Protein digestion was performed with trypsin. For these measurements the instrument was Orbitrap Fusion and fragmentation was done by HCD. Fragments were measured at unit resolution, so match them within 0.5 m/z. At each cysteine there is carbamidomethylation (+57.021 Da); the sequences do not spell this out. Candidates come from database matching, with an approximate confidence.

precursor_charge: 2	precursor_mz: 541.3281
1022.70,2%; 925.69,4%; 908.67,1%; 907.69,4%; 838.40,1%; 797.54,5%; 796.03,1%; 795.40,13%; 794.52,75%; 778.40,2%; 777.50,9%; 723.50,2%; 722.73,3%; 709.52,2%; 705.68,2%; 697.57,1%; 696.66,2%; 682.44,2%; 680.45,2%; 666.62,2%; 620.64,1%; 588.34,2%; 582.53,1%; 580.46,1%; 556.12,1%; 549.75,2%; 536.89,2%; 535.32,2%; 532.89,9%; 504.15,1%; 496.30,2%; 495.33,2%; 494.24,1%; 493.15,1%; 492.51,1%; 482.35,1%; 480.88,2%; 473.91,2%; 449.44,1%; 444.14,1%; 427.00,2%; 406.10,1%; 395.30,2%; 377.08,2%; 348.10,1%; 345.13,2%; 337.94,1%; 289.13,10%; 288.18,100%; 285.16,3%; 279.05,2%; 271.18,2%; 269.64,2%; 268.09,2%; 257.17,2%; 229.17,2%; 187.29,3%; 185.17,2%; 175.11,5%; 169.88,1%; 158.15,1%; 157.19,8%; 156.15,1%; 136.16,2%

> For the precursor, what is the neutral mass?
1080.642 Da. Working: subtract the proton mass 1.00728 from the m/z, then multiply by 2.

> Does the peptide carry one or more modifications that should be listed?
No modification to report.

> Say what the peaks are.
157.19 is y1-H2O, 175.11 is y1, 271.18 is y2-NH3, 285.16 is b2, 288.18 is y2, 777.50 is b7-NH3, 778.40 is b7-NH3 13C, 794.52 is b7, 795.40 is b7 13C, 797.54 is y7, 925.69 is y8

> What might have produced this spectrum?
1. RQPLAIDLR - 0.99

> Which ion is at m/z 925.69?
m/z: 925.69 | Ion: y8 | Description: the last 8 residues (QPLAIDLR), charge 1+

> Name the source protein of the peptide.
Phosphate-specific transport system accessory protein PhoU (BK022_04645, A0A1S1P8U5), residues 74 to 82; the same sequence is also encoded elsewhere (other genes: 1).

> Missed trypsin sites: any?
1, on the C-terminal side of R1.